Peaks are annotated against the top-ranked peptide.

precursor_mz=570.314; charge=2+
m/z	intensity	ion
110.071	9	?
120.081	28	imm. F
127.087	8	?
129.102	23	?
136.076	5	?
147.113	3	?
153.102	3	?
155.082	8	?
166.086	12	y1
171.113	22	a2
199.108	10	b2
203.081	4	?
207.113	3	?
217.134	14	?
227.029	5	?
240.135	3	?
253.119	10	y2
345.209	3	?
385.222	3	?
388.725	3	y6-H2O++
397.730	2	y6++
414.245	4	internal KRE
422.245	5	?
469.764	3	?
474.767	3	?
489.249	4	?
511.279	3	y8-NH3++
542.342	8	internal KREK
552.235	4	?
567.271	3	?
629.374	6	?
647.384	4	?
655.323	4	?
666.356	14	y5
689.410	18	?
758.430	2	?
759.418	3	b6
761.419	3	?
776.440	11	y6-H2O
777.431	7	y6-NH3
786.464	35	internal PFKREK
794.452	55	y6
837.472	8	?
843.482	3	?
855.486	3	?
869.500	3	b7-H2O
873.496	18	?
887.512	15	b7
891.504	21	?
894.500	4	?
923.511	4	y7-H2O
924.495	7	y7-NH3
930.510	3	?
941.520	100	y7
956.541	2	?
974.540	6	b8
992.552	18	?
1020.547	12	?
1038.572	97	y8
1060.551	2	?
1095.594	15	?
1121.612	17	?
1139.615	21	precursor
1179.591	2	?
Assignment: TPFKREKSF
Match probability: 99%
Competing matches: none found
Elemental formula: C53H82N14O14
Calculated monoisotopic mass: 1138.6135 Da
Intensity explained: 63%
Bond coverage: 7 of 8
Protein: Galectin-8 (LGALS8, O00214)
Position in protein: 95-103
Observed mass: 1138.613 Da

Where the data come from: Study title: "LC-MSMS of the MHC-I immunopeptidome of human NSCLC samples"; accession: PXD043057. Sample origin: Homo sapiens. The peptides under study were measured in the absence of a protease digestion step. Spectra were acquired on orbitrap.